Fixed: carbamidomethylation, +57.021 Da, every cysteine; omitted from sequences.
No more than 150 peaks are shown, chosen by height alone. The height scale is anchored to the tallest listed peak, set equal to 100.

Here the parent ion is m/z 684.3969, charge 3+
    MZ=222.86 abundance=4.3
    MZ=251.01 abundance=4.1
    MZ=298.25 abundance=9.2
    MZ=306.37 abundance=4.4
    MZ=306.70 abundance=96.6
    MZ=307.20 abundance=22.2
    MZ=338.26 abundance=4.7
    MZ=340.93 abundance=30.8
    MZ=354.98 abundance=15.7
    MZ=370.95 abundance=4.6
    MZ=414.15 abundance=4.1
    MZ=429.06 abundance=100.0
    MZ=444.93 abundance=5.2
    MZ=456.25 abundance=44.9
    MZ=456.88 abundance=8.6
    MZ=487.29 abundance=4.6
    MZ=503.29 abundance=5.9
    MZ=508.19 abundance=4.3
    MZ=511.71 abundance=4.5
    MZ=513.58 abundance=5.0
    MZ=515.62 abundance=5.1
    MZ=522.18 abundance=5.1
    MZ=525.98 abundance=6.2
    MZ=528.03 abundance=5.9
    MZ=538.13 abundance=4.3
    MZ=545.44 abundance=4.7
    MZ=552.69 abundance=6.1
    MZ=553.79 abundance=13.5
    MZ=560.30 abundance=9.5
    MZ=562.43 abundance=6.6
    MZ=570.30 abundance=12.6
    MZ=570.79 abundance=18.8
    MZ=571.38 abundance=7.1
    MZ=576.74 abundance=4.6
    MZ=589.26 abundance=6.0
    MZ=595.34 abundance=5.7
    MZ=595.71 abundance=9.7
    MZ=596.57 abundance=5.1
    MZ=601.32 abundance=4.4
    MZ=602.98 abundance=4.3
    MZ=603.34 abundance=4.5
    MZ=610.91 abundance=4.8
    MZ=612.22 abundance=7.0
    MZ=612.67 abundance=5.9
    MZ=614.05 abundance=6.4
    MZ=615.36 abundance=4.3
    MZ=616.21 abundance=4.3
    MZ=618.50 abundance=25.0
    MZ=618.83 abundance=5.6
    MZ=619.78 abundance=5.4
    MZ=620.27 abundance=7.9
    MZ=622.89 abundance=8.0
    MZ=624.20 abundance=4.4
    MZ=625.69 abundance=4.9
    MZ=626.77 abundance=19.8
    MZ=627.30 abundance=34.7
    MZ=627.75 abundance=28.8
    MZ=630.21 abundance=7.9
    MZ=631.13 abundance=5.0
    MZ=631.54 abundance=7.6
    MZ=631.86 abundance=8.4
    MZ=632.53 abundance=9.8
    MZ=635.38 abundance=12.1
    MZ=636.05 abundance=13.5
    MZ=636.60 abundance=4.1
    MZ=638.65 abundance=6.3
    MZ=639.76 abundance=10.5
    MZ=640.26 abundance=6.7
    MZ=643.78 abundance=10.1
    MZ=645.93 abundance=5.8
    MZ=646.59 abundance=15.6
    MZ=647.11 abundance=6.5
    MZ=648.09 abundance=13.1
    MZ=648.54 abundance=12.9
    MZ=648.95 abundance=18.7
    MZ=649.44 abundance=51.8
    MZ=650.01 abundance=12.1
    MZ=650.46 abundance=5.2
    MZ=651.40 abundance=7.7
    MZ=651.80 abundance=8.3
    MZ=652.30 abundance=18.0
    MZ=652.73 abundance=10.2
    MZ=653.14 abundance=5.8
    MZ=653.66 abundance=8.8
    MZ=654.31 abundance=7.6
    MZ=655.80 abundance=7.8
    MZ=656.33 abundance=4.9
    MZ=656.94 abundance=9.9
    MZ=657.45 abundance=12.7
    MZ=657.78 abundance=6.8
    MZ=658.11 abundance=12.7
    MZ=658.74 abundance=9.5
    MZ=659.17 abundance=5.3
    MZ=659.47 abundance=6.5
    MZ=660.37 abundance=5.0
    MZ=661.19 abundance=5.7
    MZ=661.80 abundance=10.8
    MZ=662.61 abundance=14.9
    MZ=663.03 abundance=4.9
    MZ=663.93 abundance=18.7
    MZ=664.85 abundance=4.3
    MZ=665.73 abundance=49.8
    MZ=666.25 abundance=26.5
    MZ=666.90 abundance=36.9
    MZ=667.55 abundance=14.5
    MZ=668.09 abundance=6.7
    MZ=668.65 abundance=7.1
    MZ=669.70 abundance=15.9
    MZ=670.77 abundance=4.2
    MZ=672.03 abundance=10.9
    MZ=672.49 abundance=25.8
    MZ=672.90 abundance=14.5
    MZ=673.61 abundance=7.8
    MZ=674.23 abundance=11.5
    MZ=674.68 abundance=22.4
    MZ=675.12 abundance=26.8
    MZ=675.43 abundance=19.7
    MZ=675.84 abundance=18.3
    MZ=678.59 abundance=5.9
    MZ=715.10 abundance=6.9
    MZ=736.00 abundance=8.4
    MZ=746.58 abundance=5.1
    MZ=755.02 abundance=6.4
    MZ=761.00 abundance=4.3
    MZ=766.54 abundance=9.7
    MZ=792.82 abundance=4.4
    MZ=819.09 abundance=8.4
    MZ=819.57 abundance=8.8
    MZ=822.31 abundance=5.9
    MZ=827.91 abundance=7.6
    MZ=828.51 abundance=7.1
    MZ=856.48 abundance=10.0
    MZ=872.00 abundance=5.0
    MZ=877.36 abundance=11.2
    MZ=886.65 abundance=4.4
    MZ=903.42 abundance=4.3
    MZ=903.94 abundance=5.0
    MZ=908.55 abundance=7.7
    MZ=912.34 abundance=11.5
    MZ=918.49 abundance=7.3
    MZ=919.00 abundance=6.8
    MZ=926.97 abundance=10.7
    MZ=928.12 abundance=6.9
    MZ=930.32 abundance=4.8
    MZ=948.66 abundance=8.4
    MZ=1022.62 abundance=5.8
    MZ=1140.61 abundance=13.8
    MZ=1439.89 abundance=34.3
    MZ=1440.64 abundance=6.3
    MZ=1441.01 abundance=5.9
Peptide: VVVVASTNRVDAIDPALRR, 0.90
Molecular formula: C88H155N29O27 | Monoisotopic mass: 2050.1647 Da | Precursor mass error: +2.0 ppm | Share of listed intensity explained: 16% | Bond coverage: 5 of 18 | Neutral mass: 2050.169 Da
Ions assigned: 298.25 [b3], 306.70 [y5^2+], 456.25 [y8^2+], 570.79 [b11^2+], 618.50 [y17^3+], 632.53 [y11-18^2+], 656.33 [b7], 877.36 [y16^2+], 926.97 [y17^2+], 1140.61 [b11], 1439.89 [b14]

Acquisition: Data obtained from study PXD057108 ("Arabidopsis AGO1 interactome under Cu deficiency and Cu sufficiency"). Species: Arabidopsis thaliana. Sample details: strain: Col-0; material: seedlings; time: 12 days growth; extract: Strep-Tactin affinity purification of TST-AGO1 complexes. The proteins had been digested by trypsin. Instrument = Orbitrap Fusion; fragmentation = CID. Fragment masses are of low resolution, good to about 0.5 m/z.